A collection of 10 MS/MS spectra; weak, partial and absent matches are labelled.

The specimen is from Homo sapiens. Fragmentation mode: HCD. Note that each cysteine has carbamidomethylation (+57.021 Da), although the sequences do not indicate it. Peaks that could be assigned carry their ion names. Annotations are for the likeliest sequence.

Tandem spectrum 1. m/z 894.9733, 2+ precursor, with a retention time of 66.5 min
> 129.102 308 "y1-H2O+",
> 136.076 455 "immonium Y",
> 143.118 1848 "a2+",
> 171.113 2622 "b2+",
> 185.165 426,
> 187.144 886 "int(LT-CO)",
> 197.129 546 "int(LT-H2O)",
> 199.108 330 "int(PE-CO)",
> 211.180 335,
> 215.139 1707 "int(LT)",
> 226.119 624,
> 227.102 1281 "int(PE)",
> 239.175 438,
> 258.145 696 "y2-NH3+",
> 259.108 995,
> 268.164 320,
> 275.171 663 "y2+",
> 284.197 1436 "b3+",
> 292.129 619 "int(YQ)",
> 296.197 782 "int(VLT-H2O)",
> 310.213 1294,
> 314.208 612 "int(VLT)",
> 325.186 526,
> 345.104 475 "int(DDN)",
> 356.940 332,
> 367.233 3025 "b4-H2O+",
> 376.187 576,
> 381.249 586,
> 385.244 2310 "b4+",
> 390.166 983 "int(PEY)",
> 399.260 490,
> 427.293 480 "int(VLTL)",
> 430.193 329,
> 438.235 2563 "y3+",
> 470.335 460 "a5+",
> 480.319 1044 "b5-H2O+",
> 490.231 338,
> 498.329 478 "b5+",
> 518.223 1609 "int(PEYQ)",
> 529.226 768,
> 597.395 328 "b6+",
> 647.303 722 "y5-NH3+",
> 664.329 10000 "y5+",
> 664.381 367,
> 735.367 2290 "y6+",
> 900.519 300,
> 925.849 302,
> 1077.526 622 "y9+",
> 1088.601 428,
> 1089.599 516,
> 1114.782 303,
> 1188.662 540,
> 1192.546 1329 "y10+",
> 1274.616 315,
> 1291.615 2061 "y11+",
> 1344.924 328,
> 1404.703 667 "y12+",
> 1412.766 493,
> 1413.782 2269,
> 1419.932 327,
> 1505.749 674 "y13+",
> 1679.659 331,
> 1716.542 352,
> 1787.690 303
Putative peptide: AVLTLVDDNLAPEYQK
Probability: 99%

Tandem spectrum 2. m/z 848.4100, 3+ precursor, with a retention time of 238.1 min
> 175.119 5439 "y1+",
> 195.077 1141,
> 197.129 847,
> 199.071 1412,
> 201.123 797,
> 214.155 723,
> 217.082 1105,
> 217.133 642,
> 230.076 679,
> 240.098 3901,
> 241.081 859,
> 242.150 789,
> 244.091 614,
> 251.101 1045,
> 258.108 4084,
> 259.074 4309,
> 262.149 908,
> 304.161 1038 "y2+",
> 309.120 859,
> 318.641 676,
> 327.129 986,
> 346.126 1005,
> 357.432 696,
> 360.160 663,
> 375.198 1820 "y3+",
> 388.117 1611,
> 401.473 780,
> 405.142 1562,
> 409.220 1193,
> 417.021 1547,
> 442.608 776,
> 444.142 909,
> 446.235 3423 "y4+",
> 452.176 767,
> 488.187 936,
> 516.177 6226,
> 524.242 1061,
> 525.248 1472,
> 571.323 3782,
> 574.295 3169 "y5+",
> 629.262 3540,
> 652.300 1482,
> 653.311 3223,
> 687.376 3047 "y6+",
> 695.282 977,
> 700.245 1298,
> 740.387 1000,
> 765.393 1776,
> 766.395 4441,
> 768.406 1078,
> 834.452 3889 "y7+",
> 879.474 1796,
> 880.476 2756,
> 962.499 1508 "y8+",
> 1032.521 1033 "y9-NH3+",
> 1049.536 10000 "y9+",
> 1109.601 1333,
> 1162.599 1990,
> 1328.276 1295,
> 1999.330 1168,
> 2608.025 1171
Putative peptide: QASTMAFKQMEQISQFLQAAER
Probability: 90%

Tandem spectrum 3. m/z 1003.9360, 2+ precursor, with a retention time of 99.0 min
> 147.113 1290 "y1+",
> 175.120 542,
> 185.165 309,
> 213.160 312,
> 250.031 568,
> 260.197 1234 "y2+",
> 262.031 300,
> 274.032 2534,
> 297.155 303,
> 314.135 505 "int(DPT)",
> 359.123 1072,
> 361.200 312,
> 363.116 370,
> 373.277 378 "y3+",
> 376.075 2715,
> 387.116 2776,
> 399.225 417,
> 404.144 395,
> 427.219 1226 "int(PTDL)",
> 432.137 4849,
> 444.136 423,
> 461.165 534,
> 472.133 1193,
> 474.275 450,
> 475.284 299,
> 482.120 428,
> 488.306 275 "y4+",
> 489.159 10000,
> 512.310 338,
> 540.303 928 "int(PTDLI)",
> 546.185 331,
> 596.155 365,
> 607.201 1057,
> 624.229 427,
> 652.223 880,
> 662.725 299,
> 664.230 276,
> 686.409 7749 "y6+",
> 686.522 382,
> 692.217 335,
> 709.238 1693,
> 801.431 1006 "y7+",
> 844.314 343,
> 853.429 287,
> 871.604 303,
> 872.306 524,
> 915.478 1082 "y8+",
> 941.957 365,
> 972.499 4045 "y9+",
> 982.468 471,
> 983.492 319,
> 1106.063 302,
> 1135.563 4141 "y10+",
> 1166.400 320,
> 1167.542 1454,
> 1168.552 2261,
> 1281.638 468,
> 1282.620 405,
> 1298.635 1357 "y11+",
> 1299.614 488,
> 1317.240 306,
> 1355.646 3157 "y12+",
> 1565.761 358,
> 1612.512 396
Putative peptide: (+43.01)-N(+0.98)ICGYGYYGNDPTDLIK
Probability: 80%
Not ruled out: (+43.01)-NICGYGYYGNDPTDLIK as its M+1 isotope, probability 10%
Either deamidation, or the instrument picked a heavier isotope.

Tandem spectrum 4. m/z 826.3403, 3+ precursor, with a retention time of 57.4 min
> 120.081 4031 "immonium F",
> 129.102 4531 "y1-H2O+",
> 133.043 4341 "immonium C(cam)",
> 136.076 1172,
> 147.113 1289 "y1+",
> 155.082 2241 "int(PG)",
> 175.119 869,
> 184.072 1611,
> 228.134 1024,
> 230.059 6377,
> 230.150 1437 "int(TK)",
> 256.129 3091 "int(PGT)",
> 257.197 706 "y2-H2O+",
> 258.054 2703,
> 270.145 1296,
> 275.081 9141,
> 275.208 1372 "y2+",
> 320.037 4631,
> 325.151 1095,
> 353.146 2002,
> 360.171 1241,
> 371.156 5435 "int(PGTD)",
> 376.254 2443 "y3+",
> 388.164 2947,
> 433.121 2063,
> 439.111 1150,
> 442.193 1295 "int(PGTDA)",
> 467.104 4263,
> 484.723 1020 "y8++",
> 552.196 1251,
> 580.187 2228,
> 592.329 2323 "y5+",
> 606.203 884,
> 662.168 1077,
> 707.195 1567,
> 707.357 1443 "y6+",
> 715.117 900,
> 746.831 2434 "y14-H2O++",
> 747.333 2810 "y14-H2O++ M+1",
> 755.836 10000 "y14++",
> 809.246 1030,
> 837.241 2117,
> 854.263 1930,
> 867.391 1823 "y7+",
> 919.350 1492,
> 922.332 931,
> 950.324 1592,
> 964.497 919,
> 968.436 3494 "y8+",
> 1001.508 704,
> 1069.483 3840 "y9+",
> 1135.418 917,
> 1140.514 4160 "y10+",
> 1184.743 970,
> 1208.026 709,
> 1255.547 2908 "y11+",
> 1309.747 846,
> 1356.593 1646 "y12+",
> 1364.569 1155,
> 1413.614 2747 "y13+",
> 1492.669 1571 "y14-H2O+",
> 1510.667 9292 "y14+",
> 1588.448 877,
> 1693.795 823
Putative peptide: (+43.01)-N(+0.98)LCDCFLPGTDATTCDSETKK
Probability: 50%
Not ruled out: (+43.01)-NLCDCFLPGTDATTCDSETKK as its M+1 isotope, probability 35%
Either deamidation, or the instrument picked a heavier isotope.

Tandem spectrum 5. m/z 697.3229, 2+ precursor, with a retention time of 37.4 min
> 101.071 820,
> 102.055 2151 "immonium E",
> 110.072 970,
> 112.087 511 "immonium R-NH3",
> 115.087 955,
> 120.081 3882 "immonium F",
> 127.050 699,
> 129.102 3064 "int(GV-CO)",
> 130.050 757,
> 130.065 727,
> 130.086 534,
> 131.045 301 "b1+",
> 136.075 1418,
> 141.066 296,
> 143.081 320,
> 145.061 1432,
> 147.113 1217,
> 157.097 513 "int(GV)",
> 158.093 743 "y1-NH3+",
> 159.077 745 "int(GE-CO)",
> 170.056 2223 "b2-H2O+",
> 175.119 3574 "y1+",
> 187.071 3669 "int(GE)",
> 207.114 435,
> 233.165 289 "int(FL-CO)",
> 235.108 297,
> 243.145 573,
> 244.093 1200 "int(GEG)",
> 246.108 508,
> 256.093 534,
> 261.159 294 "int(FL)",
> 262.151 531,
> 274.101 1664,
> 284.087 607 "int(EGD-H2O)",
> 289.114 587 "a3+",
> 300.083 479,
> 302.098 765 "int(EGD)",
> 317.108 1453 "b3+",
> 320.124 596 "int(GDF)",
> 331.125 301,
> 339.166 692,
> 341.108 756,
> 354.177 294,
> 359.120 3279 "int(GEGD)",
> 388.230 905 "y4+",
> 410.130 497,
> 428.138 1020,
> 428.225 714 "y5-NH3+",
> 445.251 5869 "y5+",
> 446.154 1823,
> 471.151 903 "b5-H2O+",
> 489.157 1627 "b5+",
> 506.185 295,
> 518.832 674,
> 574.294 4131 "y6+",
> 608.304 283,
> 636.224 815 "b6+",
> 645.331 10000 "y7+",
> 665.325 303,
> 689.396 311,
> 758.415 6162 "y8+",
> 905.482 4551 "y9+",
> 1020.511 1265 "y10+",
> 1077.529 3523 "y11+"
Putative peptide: (+43.01)-SGEGDFLAEGGGVR
Probability: 99%

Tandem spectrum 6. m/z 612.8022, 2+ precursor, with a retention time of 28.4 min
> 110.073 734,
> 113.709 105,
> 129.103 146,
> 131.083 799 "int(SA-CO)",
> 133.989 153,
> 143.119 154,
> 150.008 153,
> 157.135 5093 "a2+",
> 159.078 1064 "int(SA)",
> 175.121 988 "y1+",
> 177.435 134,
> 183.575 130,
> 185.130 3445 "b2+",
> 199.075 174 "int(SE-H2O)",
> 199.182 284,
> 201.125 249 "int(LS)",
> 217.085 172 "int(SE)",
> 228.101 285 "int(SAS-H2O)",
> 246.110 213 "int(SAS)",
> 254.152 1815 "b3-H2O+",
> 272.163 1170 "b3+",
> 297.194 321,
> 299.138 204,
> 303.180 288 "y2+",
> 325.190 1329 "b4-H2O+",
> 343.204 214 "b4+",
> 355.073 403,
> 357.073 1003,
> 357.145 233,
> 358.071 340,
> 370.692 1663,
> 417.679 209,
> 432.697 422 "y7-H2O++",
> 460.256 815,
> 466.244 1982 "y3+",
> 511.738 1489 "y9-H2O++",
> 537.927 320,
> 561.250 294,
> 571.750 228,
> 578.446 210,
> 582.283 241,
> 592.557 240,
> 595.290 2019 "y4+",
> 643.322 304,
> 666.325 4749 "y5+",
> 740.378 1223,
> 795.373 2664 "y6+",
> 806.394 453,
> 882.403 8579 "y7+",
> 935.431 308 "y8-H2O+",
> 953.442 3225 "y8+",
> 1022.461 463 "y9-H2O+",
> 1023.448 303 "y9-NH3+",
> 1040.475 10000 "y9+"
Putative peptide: ALSASEAEYQR
Probability: 99%

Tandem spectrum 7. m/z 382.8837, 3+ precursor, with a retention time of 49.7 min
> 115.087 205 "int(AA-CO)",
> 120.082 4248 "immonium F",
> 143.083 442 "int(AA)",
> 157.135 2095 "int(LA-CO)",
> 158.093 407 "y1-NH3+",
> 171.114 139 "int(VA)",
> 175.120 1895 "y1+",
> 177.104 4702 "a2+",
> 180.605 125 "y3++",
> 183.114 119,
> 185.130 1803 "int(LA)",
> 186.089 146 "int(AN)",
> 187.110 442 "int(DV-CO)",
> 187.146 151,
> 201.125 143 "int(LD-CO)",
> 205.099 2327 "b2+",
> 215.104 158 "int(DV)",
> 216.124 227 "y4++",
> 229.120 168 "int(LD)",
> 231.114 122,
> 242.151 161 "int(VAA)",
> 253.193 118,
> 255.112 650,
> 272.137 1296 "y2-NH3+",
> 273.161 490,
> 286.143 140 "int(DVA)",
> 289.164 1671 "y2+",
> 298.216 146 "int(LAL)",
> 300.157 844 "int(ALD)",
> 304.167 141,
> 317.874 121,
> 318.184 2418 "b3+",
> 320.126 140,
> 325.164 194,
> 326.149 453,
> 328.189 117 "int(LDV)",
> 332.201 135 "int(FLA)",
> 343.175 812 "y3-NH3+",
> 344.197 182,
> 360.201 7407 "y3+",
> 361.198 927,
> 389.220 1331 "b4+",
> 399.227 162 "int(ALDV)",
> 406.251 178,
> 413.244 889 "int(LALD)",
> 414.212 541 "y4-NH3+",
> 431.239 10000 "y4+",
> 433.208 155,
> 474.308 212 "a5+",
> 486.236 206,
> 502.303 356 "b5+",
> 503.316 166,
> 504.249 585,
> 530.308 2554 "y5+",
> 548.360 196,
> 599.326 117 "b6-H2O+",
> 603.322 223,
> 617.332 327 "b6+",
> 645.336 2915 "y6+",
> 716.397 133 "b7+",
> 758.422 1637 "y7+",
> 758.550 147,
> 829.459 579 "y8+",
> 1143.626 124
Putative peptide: GFLALDVAANR
Probability: 99%

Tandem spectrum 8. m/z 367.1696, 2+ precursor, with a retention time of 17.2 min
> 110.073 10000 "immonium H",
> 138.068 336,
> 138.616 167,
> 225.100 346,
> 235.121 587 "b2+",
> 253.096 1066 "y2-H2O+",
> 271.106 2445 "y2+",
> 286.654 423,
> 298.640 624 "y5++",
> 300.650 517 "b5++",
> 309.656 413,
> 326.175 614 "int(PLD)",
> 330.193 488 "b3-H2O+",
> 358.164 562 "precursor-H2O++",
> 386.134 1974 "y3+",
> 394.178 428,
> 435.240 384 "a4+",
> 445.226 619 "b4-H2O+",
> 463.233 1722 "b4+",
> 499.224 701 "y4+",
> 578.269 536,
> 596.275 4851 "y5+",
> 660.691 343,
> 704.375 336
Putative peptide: HPLDHD
Probability: 99%

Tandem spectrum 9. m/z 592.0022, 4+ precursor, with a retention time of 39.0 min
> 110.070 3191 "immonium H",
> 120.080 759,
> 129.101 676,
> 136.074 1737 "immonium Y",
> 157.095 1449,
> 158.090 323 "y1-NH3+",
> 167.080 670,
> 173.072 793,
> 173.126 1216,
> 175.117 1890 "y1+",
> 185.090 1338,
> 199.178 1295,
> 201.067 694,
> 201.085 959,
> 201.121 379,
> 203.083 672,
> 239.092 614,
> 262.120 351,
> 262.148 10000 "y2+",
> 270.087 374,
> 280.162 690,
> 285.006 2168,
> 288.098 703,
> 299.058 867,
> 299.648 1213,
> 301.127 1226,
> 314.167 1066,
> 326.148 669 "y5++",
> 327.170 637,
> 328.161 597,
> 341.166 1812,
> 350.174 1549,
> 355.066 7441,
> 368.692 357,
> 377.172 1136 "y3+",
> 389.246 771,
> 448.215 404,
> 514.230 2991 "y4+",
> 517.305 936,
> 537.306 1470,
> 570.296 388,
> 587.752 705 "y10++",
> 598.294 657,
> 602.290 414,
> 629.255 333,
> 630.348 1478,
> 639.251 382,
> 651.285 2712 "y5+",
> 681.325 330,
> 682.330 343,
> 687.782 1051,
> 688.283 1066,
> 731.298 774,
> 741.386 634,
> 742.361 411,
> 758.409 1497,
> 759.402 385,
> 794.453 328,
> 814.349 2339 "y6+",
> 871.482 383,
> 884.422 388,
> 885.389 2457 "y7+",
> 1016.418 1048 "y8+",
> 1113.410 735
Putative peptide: (+43.01)-SIYHTMASPCSAMAYHHDSR
Probability: 90%

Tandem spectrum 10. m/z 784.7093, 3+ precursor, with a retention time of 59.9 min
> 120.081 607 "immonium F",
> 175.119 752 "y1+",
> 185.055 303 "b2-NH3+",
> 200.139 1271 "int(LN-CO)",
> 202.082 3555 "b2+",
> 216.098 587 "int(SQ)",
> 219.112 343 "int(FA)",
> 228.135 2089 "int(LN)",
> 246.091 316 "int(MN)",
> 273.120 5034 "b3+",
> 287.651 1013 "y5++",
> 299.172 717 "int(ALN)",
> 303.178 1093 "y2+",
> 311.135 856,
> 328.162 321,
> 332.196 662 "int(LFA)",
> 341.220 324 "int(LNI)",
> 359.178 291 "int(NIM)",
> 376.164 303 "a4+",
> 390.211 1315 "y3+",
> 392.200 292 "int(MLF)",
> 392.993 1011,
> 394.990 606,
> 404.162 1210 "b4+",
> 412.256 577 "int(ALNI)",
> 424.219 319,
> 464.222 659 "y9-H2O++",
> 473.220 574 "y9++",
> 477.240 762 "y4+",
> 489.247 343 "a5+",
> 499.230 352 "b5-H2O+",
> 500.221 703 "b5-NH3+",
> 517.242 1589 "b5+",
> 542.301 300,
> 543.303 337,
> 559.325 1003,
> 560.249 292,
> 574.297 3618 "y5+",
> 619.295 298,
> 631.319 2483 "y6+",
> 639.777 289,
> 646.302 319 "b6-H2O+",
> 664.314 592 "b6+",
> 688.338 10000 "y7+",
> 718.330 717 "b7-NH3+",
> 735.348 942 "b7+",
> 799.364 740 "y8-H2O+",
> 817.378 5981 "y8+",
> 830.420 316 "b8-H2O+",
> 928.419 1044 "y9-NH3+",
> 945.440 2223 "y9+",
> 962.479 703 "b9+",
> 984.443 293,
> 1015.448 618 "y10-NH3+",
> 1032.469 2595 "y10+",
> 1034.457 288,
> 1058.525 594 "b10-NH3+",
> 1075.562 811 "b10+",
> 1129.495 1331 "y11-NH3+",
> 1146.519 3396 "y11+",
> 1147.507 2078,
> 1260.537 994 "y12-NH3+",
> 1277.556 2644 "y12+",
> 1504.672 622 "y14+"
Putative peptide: SNAMLFALNIMNSQEGGPSSQR
Probability: 99%